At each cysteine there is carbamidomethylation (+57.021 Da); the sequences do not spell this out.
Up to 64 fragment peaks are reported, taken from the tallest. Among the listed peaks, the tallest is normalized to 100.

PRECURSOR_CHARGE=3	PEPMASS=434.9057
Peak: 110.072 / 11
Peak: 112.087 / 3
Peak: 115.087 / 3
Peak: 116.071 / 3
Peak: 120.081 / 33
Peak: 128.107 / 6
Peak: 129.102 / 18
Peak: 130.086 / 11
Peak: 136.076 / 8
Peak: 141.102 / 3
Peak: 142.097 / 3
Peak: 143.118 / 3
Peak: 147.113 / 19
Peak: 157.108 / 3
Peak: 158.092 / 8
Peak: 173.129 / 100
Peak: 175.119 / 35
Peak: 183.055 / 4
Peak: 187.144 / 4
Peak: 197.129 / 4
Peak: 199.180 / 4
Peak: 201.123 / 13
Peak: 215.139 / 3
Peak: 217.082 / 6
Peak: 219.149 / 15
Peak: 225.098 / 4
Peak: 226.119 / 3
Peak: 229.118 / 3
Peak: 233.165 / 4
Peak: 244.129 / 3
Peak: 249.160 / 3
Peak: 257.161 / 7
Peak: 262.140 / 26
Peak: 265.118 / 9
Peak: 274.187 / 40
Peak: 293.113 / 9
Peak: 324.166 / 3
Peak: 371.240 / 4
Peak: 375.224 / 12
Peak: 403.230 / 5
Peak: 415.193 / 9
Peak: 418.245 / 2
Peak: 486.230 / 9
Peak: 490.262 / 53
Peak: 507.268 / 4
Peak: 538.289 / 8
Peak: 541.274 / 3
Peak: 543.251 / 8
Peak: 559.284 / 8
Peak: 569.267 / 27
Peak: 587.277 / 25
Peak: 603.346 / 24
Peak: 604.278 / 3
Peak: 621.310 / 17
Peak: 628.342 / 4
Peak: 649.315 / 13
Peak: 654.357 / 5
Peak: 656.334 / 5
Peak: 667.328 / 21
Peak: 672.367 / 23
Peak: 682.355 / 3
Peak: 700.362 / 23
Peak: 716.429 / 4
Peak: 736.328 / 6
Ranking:
1. REEATLISEVR - almost certain
Modifications: none
Formula: C54H95N17O20
Intensity explained: 41%
Cleavages seen: 8 of 10
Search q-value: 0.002
Annotation:
ion	m/z
imm. R-NH3	112.087
y1-H2O	157.108
y1-NH3	158.092
y1	175.119
y2-NH3	257.161
y2	274.187
y3	403.230
b3	415.193
b4	486.230
y4	490.262
a5	559.284
b5-H2O	569.267
b5	587.277
y5	603.346
a6	672.367
b6-H2O	682.355
b6	700.362
y6	716.429

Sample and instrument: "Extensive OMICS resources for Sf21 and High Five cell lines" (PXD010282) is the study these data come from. The study covers Spodoptera frugiperda and Trichoplusia ni. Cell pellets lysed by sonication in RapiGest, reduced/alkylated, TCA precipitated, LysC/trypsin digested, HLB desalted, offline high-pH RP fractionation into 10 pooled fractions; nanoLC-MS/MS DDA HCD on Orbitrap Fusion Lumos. Sample details: strain: Sf21; material: cells; extract: tryptic peptides, high pH reversed-phase prefractionated; method: MaxQuant Andromeda peak list, HCD FTMS. Protease: trypsin. Note that fragments of known charge are reported as if singly charged.